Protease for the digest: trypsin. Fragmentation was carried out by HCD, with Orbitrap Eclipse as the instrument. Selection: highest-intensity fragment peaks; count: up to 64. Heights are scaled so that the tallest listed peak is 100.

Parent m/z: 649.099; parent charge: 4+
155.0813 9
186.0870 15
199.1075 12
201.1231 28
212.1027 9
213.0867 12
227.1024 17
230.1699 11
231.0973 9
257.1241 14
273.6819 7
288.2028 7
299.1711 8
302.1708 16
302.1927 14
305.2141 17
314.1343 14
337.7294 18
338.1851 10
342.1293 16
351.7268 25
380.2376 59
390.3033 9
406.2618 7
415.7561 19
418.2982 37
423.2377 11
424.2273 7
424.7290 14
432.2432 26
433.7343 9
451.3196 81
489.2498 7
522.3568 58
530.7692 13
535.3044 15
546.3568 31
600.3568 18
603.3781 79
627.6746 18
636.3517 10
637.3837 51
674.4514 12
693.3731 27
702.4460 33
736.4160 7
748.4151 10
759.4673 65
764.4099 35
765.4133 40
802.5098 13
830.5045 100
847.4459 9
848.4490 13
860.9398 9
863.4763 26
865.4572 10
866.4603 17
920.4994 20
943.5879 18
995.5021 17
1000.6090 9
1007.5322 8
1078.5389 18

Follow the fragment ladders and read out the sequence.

The precursor sits at m/z 649.099 with charge 4+, so the neutral mass is 2592.367 Da.

From a start of water plus a proton (19.018), the y ions read from the C-terminal end:
y1 451.3196: +432.3018 = K(+304.21)
y2 522.3568: +71.0372 = A
y3 637.3837: +115.0269 = D
y5 863.4763: +226.0926 = a gap that may be E + P (this step gives no order)
y6 920.4994: +57.0231 = G
y7 1007.5322: +87.0328 = S
Remainder from the last y ion to MH+: 1585.84 = residues not identified by this step

b series, read from the N-terminus, beginning at a proton (1.007):
b1 418.2982: +417.2909 = L/I with the terminal +304.21
b2 546.3568: +128.0586 = Q
b3 603.3781: +57.0213 = G
b4 702.4460: +99.0679 = V
b5 759.4673: +57.0213 = G
b6 830.5045: +71.0372 = A
b7 943.5879: +113.0834 = L/I
b8 1000.6090: +57.0211 = G

Across the two ladders, b 1000.6090 to the complement of y 1007.5322: 586.24 = residues not identified by this step

These singly charged ions give only part of the sequence: (tmtpro)-LQGVGALG(586.24 Da)SG(226.0926 Da)DAK(tmtpro). L = Leu or Ile.

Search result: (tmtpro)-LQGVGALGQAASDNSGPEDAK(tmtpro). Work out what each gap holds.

- QAASDN: calculated 586.235, observed 586.24
- PE: calculated 226.095, observed 226.0926
Whole peptide: calculated 2592.364 Da, measured 2592.367.

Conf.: firm
Interpreted peaks: {"155.08": "int. GP", "186.09": "int. QG", "199.11": "int. PE-CO", "227.10": "int. PE", "257.12": "int. GQA", "299.17": "int. LGQ", "305.21": "cleaved tag", "342.13": "int. PED", "390.30": "a1", "418.30": "b1", "423.24": "y5-H2O^2", "432.24": "y5^2", "451.32": "y1", "522.36": "y2", "546.36": "b2", "603.38": "b3", "637.38": "y3", "674.45": "a4", "702.45": "b4", "748.42": "y4-H2O", "759.47": "b5", "802.51": "a6", "830.50": "b6", "863.48": "y5", "920.50": "y6", "943.59": "b7", "1000.61": "b8", "1007.53": "y7"}